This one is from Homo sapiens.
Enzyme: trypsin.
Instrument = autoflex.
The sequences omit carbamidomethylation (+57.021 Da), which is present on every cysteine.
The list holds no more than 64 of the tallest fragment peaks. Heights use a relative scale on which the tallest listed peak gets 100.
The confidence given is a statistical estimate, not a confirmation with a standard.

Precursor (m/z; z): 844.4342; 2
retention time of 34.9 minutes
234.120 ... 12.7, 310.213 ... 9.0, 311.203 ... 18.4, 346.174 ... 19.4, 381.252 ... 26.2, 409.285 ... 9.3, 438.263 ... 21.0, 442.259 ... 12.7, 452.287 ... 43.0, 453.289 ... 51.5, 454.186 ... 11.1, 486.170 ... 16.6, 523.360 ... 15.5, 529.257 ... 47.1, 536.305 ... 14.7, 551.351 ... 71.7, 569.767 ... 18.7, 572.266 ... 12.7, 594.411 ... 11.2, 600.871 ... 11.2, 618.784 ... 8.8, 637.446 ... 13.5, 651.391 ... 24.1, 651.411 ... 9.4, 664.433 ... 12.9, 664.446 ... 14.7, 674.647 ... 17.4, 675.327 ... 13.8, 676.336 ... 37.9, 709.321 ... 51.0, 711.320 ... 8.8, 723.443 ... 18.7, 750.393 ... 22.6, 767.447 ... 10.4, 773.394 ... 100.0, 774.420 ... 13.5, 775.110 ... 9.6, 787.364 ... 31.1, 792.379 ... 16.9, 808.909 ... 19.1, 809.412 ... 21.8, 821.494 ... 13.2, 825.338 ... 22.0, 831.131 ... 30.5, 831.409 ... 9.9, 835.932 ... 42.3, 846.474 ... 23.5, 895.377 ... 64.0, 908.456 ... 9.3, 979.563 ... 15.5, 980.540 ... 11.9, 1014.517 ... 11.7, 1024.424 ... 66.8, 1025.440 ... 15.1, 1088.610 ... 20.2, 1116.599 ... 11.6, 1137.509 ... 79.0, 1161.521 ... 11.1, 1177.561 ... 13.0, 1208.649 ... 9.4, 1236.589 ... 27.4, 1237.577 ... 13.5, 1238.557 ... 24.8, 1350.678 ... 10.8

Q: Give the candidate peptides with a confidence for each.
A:
1. AAPVLVIEADHHMER (prob. 99%)

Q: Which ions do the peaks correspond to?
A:
y4: 572.266
y5: 709.321
y7: 895.377
y8: 1024.424
y9: 1137.509
y10: 1236.589
y10++: 618.784
y11++: 675.327
y13++: 773.394
y14++: 808.909
b5: 452.287
b6: 551.351
b7: 664.433
b10: 979.563
b11: 1116.599
a6: 523.360
a11: 1088.610
precursor-NH3++: 835.932
internal PVL: 310.213
internal APVL: 381.252
y14++ iso1: 809.412

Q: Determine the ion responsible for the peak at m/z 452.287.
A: Assignment for m/z 452.287: b5, i.e. the first 5 residues (AAPVL), charge 1+.